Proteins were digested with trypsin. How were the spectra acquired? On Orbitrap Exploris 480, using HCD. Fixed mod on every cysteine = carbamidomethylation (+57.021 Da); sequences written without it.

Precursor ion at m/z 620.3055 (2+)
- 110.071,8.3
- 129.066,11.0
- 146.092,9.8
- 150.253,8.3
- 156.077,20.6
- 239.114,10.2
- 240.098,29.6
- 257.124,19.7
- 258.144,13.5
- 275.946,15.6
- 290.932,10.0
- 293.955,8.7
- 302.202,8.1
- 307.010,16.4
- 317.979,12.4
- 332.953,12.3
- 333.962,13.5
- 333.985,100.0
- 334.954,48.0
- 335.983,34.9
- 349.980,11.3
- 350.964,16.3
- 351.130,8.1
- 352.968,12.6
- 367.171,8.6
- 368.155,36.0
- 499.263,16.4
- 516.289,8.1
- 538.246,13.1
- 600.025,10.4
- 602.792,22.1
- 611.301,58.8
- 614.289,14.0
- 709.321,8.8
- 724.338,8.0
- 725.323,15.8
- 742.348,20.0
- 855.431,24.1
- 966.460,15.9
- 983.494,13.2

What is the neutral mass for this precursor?
M = (m/z − 1.00728) × 2 = 1238.596 Da.

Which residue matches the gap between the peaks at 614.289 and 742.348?
A residue mass of 128.059, that of glutamine (Q), matches the observed gap of 128.059.

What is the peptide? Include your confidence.
QQQLQDSHQK
Confidence: very strong, 99%

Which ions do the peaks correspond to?
110.071 immonium H, 239.114 b2-18, 240.098 b2-17, 257.124 b2, 258.144 y2-17, 367.171 b3-18, 368.155 b3-17, 499.263 y4, 538.246 b9-18(2+), 611.301 precursor-18(2+), 614.289 y5, 725.323 y6-17, 742.348 y6, 855.431 y7, 966.460 y8-17, 983.494 y8

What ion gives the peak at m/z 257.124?
Peak at m/z 257.124, assigned b2: the first 2 residues (QQ), charge 1+.